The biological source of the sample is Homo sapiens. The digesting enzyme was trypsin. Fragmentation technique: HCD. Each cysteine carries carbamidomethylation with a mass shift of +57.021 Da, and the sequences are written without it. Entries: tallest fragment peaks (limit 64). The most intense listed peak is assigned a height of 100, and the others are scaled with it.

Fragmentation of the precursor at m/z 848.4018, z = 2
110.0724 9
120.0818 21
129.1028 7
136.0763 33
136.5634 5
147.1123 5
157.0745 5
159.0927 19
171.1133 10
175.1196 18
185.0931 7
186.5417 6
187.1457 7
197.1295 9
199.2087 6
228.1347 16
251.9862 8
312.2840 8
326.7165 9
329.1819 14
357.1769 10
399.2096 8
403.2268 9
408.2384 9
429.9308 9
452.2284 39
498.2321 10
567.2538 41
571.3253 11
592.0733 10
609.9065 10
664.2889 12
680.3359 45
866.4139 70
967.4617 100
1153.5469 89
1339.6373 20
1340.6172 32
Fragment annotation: 175.1196 = y1, 452.2284 = y3, 567.2538 = y4, 680.3359 = y5, 866.4139 = y6, 967.4617 = y7, 1153.5469 = y8, 1339.6373 = y9, 171.1133 = b2, 228.1347 = b3, 357.1769 = b4, 329.1819 = a4, 136.0763 = imm Y, 159.0927 = imm W
Peptide: IGGEWWTWIDYNR (0.99)
Modifications: none | Chemical formula: C81H106N20O21 | Precursor error: +2.9 ppm | Explained intensity: 69% | Cleavages seen: 10 of 12 | Precursor neutral mass: 1694.789 Da | Residues whose order the peaks leave open: I1-G2, Y11-N12